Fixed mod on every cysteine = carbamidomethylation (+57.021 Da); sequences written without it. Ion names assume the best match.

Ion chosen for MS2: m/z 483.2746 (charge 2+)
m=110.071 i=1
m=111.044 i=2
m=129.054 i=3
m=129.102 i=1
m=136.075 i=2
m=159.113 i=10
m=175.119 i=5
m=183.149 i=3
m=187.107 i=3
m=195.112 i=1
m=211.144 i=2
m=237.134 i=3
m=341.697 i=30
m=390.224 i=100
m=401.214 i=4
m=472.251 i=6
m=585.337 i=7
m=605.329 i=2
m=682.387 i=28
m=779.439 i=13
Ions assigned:
159.113 a2
175.119 y1
183.149 int(PL-CO)
187.107 b2
195.112 int(PP)
211.144 int(PL)
341.697 y6^2+
390.224 y7^2+
401.214 y3
472.251 y4
585.337 y5
605.329 int(PPLAPE)
682.387 y6
779.439 y7
Sequence: SVPPLAPER
Est. probability: 99%
Elemental formula: C43H72N12O13
Theoretical neutral mass: 964.5342 Da
Error: +0.5 ppm
Cleavages seen: 6 of 8
From protein: Oxidative stress-responsive serine-rich protein 1 (OSER1, Q9NX31)
Residues: 222-230
Organism: Homo sapiens
Measured neutral mass: 964.535 Da

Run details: In terms of species, the sample is from Homo sapiens. Fragmentation type: HCD.